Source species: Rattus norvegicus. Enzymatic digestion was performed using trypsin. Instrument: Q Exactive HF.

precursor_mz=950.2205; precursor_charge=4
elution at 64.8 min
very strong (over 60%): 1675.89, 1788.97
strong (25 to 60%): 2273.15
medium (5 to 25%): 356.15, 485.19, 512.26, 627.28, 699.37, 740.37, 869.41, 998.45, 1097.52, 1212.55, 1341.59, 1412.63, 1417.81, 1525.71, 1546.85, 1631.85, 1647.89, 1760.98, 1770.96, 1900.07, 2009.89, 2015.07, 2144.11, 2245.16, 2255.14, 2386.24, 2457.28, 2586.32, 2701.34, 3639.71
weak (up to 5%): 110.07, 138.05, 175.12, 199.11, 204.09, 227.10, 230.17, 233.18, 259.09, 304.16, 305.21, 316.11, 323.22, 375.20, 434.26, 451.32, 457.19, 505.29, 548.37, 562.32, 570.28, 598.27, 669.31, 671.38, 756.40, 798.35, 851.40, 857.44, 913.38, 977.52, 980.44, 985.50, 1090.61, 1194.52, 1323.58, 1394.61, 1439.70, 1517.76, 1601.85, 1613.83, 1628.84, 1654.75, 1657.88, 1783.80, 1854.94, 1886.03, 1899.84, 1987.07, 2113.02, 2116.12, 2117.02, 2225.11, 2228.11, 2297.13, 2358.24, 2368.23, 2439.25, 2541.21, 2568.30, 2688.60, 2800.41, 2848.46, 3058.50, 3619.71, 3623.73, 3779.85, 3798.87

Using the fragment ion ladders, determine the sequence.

Neutral mass 3796.853 Da (precursor m/z 950.2205, 4+).

Starting from water plus a proton (19.018), the y series reads from the C-terminus:
y1 175.12: +156.10 = R
y2 304.16: +129.04 = E
y3 375.20: +71.04 = A
y4 512.26: +137.06 = H
y5 627.28: +115.02 = D
y6 740.37: +113.09 = L/I
y7 869.41: +129.04 = E
y8 998.45: +129.04 = E
y9 1097.52: +99.07 = V
y10 1212.55: +115.03 = D
y11 1341.59: +129.04 = E
y12 1412.63: +71.04 = A
y13 1525.71: +113.08 = L/I
y14 1654.75: +129.04 = E
y15 1783.80: +129.05 = E
y17 2009.89: +226.09 = a gap, perhaps E + P
Remainder from the last y ion to MH+: 1787.97 = residues not identified by this step

The b-ion series, read from the N-terminus, with a start of 1.007 (one proton):
b1 434.26: +433.25 = E with the terminal +304.21
b2 505.29: +71.03 = A
b3 562.32: +57.03 = G
b4 699.37: +137.05 = H
b5 756.40: +57.03 = G
b6 857.44: +101.04 = T
b7 985.50: +128.06 = Q
b8 1417.81: +432.31 = K(+304.21)
b9 1546.85: +129.04 = E
b10 1675.89: +129.04 = E
b11 1788.97: +113.08 = L/I
b12 1886.03: +97.06 = P
b13 2015.07: +129.04 = E
b14 2144.11: +129.04 = E
b15 2273.15: +129.04 = E
b16 2386.24: +113.09 = L/I
b17 2457.28: +71.04 = A
b18 2586.32: +129.04 = E
b19 2701.34: +115.02 = D
b20 2800.41: +99.07 = V
b22 3058.50: +258.09 = perhaps E + E

The matching sequence is [+304.2071]-EAGHGTQK[+304.2071]EEIPEEELAEDVEEIDHAER, which has a calculated mass of 3796.852 Da. Telling L from I takes more than these masses.

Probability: 99%
Explained peaks:
- 1788.97: b_11
- 1675.89: b_10
- 2273.15: b_15
- 998.45: y_8
- 2701.34: b_19
- 2386.24: b_16
- 1412.63: y_12
- 512.26: y_4
- 1341.59: y_11
- 1760.98: a_11
- 1212.55: y_10
- 2144.11: b_14
- 1097.52: y_9
- 869.41: y_7
- 1546.85: b_9
- 2457.28: b_17
- 2015.07: b_13
- 485.19: PEEE internal
- 740.37: y_6
- 627.28: y_5
- 1417.81: b_8
- 1647.89: a_10
- 2009.89: y_17
- 699.37: b_4
- 1525.71: y_13
- 2255.14: b_15-H2O
- 1770.96: b_11-H2O
- 2586.32: b_18
- 2245.16: a_15
- 356.15: PEE internal
- 1657.88: b_10-H2O
- 598.27: PEEEL internal
- 1323.58: y_11-H2O
- 980.44: y_8-H2O
- 175.12: y_1
- 756.40: b_5
- 110.07: H immonium
- 227.10: PE internal
- 562.32: b_3
- 2358.24: a_16
- 985.50: b_7
- 434.26: b_1
- 2368.23: b_16-H2O
- 1886.03: b_12
- 375.20: y_3
- 671.38: a_4
- 669.31: PEEELA internal
- 2800.41: b_20
- 851.40: y_7-H2O
- 857.44: b_6
- 2439.25: b_17-H2O
- 259.09: EE internal
- 1987.07: a_13
- 505.29: b_2
- 2116.12: a_14
- 1654.75: y_14
- 305.21: cleaved tag
- 1394.61: y_12-H2O
- 3623.73: b_27
- 1783.80: y_15
- 199.11: PE-CO internal
- 316.11: AED internal
- 2568.30: b_18-H2O
- 304.16: y_2
- 3058.50: b_22